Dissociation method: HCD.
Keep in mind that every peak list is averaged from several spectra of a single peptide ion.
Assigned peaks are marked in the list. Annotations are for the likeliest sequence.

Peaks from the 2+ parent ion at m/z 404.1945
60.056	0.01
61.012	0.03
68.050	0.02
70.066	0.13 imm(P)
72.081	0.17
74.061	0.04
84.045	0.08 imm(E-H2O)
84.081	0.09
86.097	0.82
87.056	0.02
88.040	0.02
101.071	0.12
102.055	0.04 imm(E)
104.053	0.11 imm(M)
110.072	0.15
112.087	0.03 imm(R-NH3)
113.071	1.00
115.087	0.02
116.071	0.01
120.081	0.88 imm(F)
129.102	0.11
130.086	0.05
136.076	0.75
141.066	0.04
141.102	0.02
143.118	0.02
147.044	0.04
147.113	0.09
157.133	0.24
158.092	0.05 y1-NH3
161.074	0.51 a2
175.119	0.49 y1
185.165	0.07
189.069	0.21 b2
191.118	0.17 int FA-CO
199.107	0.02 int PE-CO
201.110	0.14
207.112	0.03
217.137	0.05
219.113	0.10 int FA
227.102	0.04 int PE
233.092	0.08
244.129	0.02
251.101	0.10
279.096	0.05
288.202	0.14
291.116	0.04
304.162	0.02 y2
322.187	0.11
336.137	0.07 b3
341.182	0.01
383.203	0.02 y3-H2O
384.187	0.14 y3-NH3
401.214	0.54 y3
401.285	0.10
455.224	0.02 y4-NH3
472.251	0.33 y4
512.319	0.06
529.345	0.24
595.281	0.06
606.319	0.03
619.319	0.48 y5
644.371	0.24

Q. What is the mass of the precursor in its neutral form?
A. That works out to 806.374 Da: (m/z − 1.00728) × 2.

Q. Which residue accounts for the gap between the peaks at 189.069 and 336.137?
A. With a residue mass of 147.068, phenylalanine (F) matches the gap of 147.068.

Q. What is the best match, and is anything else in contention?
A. GMFAPER (secure, 99%)

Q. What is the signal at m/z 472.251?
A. The peak at m/z 472.251 comes from y4, that is, the last 4 residues (APER), charge 1+.

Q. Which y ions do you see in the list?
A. y1, y2, y3, y4 and y5.